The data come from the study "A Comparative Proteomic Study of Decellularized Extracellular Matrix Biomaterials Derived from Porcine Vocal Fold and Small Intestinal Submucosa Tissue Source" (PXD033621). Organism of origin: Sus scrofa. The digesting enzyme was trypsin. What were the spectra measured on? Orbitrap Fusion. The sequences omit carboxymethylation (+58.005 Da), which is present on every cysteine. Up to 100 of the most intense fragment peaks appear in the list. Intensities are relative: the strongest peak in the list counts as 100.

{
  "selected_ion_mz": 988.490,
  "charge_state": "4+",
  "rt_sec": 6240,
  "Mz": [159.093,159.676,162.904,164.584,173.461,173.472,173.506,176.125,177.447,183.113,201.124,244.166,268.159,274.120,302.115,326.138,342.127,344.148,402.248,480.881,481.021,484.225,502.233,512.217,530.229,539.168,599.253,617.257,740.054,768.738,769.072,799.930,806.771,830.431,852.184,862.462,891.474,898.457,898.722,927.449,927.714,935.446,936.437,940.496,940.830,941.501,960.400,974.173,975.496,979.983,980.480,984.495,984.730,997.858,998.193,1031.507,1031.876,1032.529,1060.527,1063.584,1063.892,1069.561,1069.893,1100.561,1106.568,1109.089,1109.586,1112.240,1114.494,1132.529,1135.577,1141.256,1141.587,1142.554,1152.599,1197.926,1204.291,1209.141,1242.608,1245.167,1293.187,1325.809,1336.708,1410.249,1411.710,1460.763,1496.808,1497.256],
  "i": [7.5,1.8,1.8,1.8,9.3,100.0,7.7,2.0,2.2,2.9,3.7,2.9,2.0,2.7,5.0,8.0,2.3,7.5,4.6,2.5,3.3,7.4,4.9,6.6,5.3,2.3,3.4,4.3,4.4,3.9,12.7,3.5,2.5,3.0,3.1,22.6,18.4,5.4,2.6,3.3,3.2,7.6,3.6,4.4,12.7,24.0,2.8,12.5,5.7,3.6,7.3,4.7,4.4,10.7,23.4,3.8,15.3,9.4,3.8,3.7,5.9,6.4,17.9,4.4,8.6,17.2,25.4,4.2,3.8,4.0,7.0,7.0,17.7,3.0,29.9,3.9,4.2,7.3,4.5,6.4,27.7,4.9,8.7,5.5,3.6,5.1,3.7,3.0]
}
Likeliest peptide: EVDWSQNTATFSPAISPTHPGEGLVLRPLCTADLNR
Posterior probability: 90%
PTMs: only the fixed ones
Molecular formula: C172H268N48O57S
Theoretical neutral mass: 3949.9269 Da
Explained intensity: 54%
Backbone bonds with an ion: 15 of 35
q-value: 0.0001
Order not fixed by the main ion series: E1-D3, N7-T8, P13-A14, P17-H19, P20-R27, P28-D33, L34-R36
Matched peaks:
mz,ion
159.093,W immonium
201.124,a2
274.120,internal WS
302.115,internal DW
326.138,b3-H2O
344.148,b3
402.248,y3
502.233,a4
512.217,b4-H2O
530.229,b4
599.253,b5-H2O
617.257,b5
768.738,y21³⁺
862.462,y24³⁺
891.474,y25³⁺
940.496,y26³⁺
940.830,y26³⁺ iso1
941.501,y17²⁺
960.400,b8
974.173,y27³⁺
997.858,y28³⁺
998.193,y28³⁺ iso1
1060.527,y9
1069.561,y30³⁺
1069.893,y30³⁺ iso1
1100.561,y20-NH3²⁺
1109.089,y20²⁺
1109.586,y20²⁺ iso1
1112.240,y31³⁺
1114.494,b10-H2O
1141.256,y32³⁺
1141.587,y32³⁺ iso1
1152.599,y21²⁺
1209.141,y22²⁺
1293.187,y24²⁺
1336.708,y25²⁺
1410.249,y26²⁺
1460.763,y27²⁺